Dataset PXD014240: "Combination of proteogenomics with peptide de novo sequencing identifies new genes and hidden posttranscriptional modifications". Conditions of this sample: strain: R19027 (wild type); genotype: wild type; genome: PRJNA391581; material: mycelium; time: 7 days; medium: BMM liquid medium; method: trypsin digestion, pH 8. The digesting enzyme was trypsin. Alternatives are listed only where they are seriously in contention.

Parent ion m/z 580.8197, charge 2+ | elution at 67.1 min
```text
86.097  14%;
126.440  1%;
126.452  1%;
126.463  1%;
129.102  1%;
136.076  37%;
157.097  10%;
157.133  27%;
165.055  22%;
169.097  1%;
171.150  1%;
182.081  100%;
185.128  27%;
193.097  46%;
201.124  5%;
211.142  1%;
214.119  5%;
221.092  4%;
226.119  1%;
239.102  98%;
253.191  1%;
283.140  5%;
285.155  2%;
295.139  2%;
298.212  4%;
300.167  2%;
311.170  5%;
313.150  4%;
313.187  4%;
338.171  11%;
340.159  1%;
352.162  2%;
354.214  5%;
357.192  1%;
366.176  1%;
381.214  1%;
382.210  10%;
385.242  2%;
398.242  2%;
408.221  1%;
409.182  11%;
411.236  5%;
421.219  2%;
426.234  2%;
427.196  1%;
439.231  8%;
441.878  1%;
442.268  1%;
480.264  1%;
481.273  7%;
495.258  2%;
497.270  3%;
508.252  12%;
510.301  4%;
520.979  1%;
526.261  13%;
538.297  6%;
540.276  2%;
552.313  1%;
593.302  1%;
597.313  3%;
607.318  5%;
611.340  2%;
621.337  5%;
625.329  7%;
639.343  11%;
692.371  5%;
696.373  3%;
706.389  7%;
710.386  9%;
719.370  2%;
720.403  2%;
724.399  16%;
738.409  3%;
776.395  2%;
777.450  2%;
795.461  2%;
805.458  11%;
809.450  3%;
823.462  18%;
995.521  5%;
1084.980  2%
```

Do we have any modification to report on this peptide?
Nope.

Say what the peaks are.
y1 (182.081), y2 (239.102), y3 (338.171), y8 (719.370), y9 (776.395), b2 (185.128), b3 (298.212), b4 (385.242), b5 (442.268), b9 (724.399), b10 (823.462), y2-H2O (221.092), b9-H2O (706.389), b10-H2O (805.458), a2 (157.133), internal GV-CO (129.102), internal GV (157.097), internal PA (169.097), internal LS (201.124), internal GGV (214.119), internal GPA (226.119), internal GPAG (283.140), internal AGGV (285.155), internal SGPA (313.150), internal GGVV (313.187), internal PAGGV (382.210), internal PAGGVV (481.273), imm(L/I) (86.097), imm(Y) (136.076)

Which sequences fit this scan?
AILSGPAGGVVGY
Match confidence: high, 99%

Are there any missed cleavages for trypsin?
The peptide contains none.

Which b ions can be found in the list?
b2, b3, b4, b5, b9 and b10.

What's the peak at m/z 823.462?
The peak at m/z 823.462 is the ion b10, which here means the first 10 residues (AILSGPAGGV), charge 1+.